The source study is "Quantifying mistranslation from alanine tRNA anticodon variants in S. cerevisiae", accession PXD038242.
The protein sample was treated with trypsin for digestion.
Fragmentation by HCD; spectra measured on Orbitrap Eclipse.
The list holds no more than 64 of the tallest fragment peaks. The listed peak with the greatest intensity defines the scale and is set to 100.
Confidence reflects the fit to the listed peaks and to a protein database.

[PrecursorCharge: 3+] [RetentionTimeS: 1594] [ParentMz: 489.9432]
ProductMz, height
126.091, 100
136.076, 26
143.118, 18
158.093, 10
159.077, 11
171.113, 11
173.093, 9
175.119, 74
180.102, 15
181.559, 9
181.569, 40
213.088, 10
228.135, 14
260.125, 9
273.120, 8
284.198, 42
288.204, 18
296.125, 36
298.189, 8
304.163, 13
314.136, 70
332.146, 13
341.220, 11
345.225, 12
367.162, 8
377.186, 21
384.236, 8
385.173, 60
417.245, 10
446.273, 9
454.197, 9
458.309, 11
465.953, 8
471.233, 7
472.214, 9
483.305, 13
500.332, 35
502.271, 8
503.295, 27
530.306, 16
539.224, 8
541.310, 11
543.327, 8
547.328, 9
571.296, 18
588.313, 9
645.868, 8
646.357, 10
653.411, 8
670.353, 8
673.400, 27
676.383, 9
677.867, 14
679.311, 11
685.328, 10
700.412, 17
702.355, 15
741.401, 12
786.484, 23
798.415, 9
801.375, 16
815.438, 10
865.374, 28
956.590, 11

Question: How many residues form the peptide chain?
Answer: It contains 11 residues.

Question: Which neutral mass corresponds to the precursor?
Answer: A neutral mass of 1466.808 Da follows from (m/z − 1.00728) × 3.

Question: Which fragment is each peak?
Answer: 126.091 -> K(ac)-NH3 immonium; 143.118 -> K(ac) immonium; 158.093 -> y1-NH3; 175.119 -> y1; 288.204 -> y2; 384.236 -> y3-H2O; 503.295 -> y4; 547.328 -> y8^2; 645.868 -> y10-CH4SO^2; 673.400 -> y5; 677.867 -> y10^2; 786.484 -> y6; 956.590 -> y7

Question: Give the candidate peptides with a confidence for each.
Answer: IM[Oxidation]NHK[Acetyl]IK[Acetyl]TNLR, probability 90%